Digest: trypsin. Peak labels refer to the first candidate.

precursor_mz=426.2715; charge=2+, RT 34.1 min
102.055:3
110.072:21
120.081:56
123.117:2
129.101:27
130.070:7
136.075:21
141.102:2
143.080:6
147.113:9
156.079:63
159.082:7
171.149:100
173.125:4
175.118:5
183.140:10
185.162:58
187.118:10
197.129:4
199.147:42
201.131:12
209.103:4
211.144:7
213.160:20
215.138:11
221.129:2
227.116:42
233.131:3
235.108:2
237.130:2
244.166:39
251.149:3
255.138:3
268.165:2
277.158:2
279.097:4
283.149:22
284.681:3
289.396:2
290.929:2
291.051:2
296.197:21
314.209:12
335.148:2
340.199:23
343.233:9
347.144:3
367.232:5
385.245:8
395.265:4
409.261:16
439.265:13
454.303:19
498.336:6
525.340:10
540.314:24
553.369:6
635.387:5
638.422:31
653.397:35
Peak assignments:
156.08  y1 +H
227.12  y2 +A
340.20  y3 +L
439.27  y4 +V
540.31  y5 +T
653.40  y6 +L
199.15  b2 +VV
209.10  y2-H2O
635.39  y6-H2O
395.27  b4-H2O
171.15  a2
197.13  internal LT-H2O
213.16  internal VL
215.14  internal LT
296.20  internal VLT-H2O
314.21  internal VLT
385.25  internal TVLA
110.07  immonium H
Top candidate: VVLTVLAH, 0.99
PTMs: none; Theoretical neutral mass: 850.5276 Da; Error: +0.9 ppm; Neutral mass: 850.528 Da; Residues the ladder does not order: none